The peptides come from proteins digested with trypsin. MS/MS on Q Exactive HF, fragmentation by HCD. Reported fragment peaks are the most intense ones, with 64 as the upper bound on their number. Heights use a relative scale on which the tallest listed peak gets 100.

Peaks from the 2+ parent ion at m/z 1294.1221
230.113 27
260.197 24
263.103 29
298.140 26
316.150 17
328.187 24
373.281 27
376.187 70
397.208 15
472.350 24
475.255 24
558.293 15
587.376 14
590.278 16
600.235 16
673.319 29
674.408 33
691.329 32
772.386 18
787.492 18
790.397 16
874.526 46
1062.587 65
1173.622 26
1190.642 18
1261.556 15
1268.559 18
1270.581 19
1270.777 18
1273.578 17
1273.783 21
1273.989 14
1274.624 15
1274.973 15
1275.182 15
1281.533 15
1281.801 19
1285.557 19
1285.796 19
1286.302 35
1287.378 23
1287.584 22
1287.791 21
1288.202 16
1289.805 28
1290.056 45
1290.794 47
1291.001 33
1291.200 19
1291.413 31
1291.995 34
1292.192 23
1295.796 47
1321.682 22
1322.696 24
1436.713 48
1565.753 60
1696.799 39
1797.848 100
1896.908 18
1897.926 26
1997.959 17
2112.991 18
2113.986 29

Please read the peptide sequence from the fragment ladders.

Precursor m/z 1294.1221 at 2+ works out to 2586.230 Da neutral mass.

y series from the C-terminal end, starting value H2O + H+ (19.018):
y2 260.197: +241.179 = a mass that would fit K + L/I
y3 373.281: +113.084 = L/I
y4 472.350: +99.069 = V
y5 587.376: +115.026 = D
y6 674.408: +87.032 = S
y7 787.492: +113.084 = L/I
y8 874.526: +87.034 = S
y10 1062.587: +188.061 = a mass that would fit G + M, or S + T
y11 1190.642: +128.055 = Q
y12 1321.682: +131.040 = M
y13 1436.713: +115.031 = D
y14 1565.753: +129.040 = E
y15 1696.799: +131.046 = M
y16 1797.848: +101.049 = T
y17 1896.908: +99.060 = V
y18 1997.959: +101.051 = T
y19 2112.991: +115.032 = D
From the final y ion to the whole peptide (MH+): 474.25 = a gap, left open

b series read N-terminus first; origin at a proton (1.007):
b2 263.103: +262.096 = a mass that would fit D + F, or M + M
b3 376.187: +113.084 = L/I
b4 475.255: +99.068 = V
b5 590.278: +115.023 = D
b6 691.329: +101.051 = T
b7 790.397: +99.068 = V

Sequence with mass gaps: [gap 262.096]LVDTVTMEDMQ[gap 188.061]SLSDVL[gap 241.179]. L = Leu or Ile.

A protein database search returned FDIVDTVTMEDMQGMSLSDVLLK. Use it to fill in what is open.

FD weighs 262.095, for the gap of 262.096.
GM weighs 188.062, for the gap of 188.061.
LK weighs 241.179, for the gap of 241.179.
The whole peptide comes to 2586.227 Da, against 2586.230 measured.

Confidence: very high, 99%
Peaks accounted for: y2 at 260.197 | b2 at 263.103 | internal VDT-H2O at 298.140 | internal VDT at 316.150 | internal DIV at 328.187 | y3 at 373.281 | b3 at 376.187 | y4 at 472.350 | b4 at 475.255 | y5 at 587.376 | b5 at 590.278 | b6-H2O at 673.319 | y6 at 674.408 | b6 at 691.329 | b7-H2O at 772.386 | y7 at 787.492 | b7 at 790.397 | y8 at 874.526 | y10 at 1062.587 | y11-NH3 at 1173.622 | y11 at 1190.642 | y12 at 1321.682 | y12 isotope at 1322.696 | y13 at 1436.713 | y14 at 1565.753 | y15 at 1696.799 | y16 at 1797.848 | y17 at 1896.908 | y17 isotope at 1897.926 | y18 at 1997.959 | y19 at 2112.991 | y19 isotope at 2113.986